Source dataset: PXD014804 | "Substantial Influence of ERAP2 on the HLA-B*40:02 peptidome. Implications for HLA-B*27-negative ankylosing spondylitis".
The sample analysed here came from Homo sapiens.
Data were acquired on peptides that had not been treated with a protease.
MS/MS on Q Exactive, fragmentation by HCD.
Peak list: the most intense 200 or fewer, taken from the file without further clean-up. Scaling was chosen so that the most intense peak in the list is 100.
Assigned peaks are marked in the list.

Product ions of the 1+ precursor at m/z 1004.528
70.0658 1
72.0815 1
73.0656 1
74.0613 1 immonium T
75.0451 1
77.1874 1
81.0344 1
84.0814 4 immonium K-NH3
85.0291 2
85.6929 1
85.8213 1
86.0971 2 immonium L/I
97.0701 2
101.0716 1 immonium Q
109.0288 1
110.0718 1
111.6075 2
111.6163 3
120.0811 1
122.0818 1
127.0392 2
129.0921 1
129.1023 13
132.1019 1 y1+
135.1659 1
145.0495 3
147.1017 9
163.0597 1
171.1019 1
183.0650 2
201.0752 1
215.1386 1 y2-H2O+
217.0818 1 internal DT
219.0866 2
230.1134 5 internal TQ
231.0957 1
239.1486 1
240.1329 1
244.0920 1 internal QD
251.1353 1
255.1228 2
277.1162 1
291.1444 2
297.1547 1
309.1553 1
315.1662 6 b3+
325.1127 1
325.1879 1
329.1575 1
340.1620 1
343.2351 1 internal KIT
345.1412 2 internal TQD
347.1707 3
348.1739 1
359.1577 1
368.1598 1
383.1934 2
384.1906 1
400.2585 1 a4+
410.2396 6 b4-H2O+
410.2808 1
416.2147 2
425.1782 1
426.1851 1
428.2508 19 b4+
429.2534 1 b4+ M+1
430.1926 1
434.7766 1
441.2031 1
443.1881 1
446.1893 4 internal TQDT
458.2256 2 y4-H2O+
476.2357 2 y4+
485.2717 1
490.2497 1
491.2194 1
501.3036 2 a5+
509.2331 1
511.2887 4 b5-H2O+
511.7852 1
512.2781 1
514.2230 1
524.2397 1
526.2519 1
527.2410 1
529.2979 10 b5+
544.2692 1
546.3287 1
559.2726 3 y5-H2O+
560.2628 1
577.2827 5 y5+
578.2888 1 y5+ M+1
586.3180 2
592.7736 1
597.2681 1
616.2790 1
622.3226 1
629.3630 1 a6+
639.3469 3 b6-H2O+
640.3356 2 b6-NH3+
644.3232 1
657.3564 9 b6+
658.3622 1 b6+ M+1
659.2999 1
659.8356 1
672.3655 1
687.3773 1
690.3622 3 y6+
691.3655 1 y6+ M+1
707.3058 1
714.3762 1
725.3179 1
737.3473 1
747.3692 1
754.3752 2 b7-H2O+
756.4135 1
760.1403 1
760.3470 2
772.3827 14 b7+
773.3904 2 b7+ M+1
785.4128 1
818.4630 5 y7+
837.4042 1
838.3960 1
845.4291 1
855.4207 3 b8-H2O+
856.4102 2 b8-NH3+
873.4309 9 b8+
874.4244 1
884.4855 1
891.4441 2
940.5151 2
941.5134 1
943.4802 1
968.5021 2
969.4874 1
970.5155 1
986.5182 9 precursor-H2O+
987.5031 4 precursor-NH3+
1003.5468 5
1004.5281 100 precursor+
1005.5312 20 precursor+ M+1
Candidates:
1. GEKITQDTL (very high)
PTMs: none; Formula: C42H73N11O17; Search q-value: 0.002; Organism: Homo sapiens; Measured neutral mass: 1003.521 Da; Stretches of unproven order: G1-E2